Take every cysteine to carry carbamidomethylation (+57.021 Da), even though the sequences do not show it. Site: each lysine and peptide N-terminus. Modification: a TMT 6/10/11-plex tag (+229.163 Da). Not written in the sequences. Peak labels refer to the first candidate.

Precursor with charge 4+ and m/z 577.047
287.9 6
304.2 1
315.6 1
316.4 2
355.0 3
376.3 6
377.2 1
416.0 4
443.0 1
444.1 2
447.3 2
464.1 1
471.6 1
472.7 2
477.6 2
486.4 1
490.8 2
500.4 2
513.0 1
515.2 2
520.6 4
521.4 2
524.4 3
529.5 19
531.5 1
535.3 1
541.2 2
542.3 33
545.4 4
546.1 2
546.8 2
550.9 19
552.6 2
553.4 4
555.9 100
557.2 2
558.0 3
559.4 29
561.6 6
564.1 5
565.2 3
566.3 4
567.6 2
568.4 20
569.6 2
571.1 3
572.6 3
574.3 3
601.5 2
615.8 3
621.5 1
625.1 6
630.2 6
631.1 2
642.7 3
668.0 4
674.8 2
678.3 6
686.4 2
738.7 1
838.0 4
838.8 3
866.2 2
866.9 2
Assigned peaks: y1 +K 376.3, y3 +PT 574.3, y9 2+ 625.1, b3 +AAQ 500.4, b8 2+ 529.5, a4 559.4, y1 13C 377.2
Call: AAQSNENLSDSQQEPTK, probability 0.90
Formula: C89[13C]8H159N25[15N]2O37; Calculated monoisotopic mass: 2304.1599 Da; Backbone bonds with an ion: 4 of 16; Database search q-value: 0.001; Organism: Mus musculus; Measured neutral mass: 2304.159 Da

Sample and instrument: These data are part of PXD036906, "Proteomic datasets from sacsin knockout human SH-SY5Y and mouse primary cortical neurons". Taxon: Mus musculus. Protease for the digest: trypsin. Fragmentation: CID. The fragment scans are low resolution (about ±0.5 m/z).